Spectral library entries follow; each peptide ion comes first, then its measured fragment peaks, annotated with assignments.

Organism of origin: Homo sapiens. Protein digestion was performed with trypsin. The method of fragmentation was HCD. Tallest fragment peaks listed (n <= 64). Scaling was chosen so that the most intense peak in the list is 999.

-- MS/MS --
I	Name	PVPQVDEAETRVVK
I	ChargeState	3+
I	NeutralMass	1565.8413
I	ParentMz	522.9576
mass=101.072;height=73 = immonium Q
mass=102.056;height=176 = immonium E
mass=110.072;height=181
mass=115.087;height=125
mass=120.082;height=274
mass=129.103;height=310 = y1-H2O
mass=130.066;height=72
mass=130.087;height=192 = y1-NH3
mass=136.076;height=170
mass=147.114;height=343 = y1
mass=157.134;height=118
mass=166.062;height=115
mass=169.134;height=999 = a2
mass=171.150;height=81
mass=185.130;height=76
mass=197.130;height=324 = b2
mass=198.123;height=94
mass=200.140;height=67
mass=201.125;height=72
mass=215.140;height=405
mass=220.109;height=80
mass=226.120;height=477
mass=226.154;height=107
mass=235.108;height=104
mass=237.136;height=269
mass=243.135;height=444
mass=244.167;height=457
mass=261.146;height=108
mass=263.104;height=176
mass=284.125;height=140
mass=314.173;height=272
mass=325.189;height=112 = int. VPQ
mass=423.201;height=88
mass=440.219;height=76 = int. PQVD
mass=457.583;height=330 = y12 3+
mass=505.277;height=301
mass=540.329;height=82
mass=541.335;height=97
mass=563.277;height=116
mass=573.311;height=92 = y10 2+
mass=584.285;height=85
mass=602.396;height=80 = y5
mass=612.819;height=88
mass=618.361;height=347
mass=628.840;height=71
mass=629.333;height=66
mass=633.822;height=147
mass=634.321;height=188
mass=637.347;height=102 = y11 2+
mass=651.314;height=107
mass=668.350;height=81
mass=684.889;height=76
mass=685.872;height=694 = y12 2+
mass=687.391;height=135
mass=688.403;height=169
mass=731.444;height=276 = y6
mass=773.491;height=233
mass=800.485;height=102
mass=801.486;height=339
mass=802.483;height=676 = y7
mass=931.528;height=138 = y8
mass=1030.506;height=86
mass=1046.554;height=158 = y9
mass=1145.617;height=209 = y10
Confidence in the match: 0.99

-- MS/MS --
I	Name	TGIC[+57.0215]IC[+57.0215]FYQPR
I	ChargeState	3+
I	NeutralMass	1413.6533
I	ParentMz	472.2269
mass=101.071;height=36 = immonium Q
mass=103.055;height=33
mass=116.017;height=190
mass=119.049;height=33
mass=120.081;height=999 = immonium F
mass=129.102;height=37
mass=131.118;height=124
mass=133.043;height=607 = immonium C(cam)
mass=133.128;height=26
mass=136.076;height=548 = immonium Y
mass=151.138;height=30
mass=158.092;height=25 = y1-NH3
mass=159.076;height=30 = b2
mass=175.119;height=236 = y1
mass=181.097;height=27
mass=183.113;height=61
mass=211.144;height=78
mass=213.639;height=32
mass=244.165;height=137 = a3
mass=246.127;height=268 = int. IC[+57.0215]-CO
mass=248.191;height=127
mass=255.145;height=165 = y2-NH3
mass=259.143;height=113
mass=272.172;height=476 = y2
mass=274.122;height=312 = int. IC[+57.0215]
mass=280.112;height=27
mass=283.143;height=79
mass=292.128;height=31 = int. YQ
mass=328.186;height=27
mass=331.143;height=25 = int. GIC[+57.0215]
mass=340.222;height=27
mass=341.181;height=125
mass=341.218;height=323
mass=343.143;height=26
mass=345.244;height=386
mass=375.170;height=29
mass=382.220;height=34 = y3-H2O
mass=383.203;height=39 = y3-NH3
mass=387.207;height=25 = int. IC[+57.0215]I
mass=389.150;height=130
mass=391.194;height=39
mass=393.178;height=28
mass=400.230;height=323 = y3
mass=404.195;height=68 = a4
mass=414.182;height=26 = b4-H2O
mass=432.191;height=302 = b4
mass=454.303;height=34
mass=458.328;height=86
mass=488.219;height=109
mass=502.233;height=68
mass=517.281;height=95 = a5
mass=545.276;height=95 = b5
mass=562.300;height=27
mass=563.294;height=813 = y4
mass=573.311;height=59
mass=601.300;height=84
mass=614.300;height=25
mass=666.375;height=25
mass=704.481;height=26
mass=705.298;height=31
mass=710.362;height=619 = y5
mass=721.405;height=25
mass=853.363;height=38 = y6-NH3
mass=870.390;height=174 = y6
Confidence in the match: 0.99